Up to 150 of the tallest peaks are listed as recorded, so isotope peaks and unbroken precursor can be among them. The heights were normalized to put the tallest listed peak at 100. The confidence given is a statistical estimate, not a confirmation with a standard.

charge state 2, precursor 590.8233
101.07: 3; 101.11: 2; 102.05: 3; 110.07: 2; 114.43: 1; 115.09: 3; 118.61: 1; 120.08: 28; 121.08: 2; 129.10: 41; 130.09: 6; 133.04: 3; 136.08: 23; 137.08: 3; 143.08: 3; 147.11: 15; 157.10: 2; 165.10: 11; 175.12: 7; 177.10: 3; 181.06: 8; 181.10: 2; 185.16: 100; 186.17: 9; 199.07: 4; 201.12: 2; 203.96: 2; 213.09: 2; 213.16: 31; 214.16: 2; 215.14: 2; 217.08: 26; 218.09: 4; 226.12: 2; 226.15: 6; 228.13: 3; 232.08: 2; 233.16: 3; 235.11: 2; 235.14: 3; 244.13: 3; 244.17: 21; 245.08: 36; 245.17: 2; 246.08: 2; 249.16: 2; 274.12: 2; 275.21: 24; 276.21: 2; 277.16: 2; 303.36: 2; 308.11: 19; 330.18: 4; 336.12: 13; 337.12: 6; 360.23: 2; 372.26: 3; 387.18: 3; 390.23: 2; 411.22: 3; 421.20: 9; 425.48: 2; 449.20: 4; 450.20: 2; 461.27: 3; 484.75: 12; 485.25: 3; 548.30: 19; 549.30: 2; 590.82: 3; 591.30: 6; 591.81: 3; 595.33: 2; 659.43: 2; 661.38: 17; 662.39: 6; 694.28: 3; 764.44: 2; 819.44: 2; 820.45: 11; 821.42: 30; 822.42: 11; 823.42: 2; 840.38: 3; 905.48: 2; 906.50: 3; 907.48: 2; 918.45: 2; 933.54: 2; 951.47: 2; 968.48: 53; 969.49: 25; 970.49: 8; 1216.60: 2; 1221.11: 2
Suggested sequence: VIFC[Carbamidomethyl]LSADKK, confident, 99%
Mods: carbamidomethylation on C4
Monoisotopic mass: 1179.6322 Da
Cleavages seen: 8 of 9
From protein: Destrin (DSTN, P60981)
Taxon: Homo sapiens
Neutral mass: 1179.632 Da
Stretches of unproven order: V1-I2
Assigned peaks:
101.11: immonium K
120.08: immonium F
121.08: immonium F isotope
129.10: y1-H2O
130.09: y1-NH3
133.04: immonium C(cam)
147.11: y1
185.16: a2
186.17: a2 isotope
201.12: LS internal
213.16: b2
214.16: b2 isotope
244.13: DK internal
274.12: C[Carbamidomethyl]L internal
275.21: y2
308.11: FC[Carbamidomethyl] internal
360.23: b3
387.18: LSAD internal
390.23: y3
411.22: y7++
461.27: y4
484.75: y8++
485.25: y8++ isotope
548.30: y5
549.30: y5 isotope
590.82: prec++
661.38: y6
662.39: y6 isotope
821.42: y7
822.42: y7 isotope
823.42: y7 2nd isotope
951.47: y8-NH3
968.48: y8
969.49: y8 isotope
970.49: y8 2nd isotope

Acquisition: This sample is of Homo sapiens origin. Conditions of this sample: run type: fraction series; strain: HCCLM3; material: cells; health: hepatocellular carcinoma; method: Q Exactive, data-dependent LC-MS/MS. Frag. method: HCD.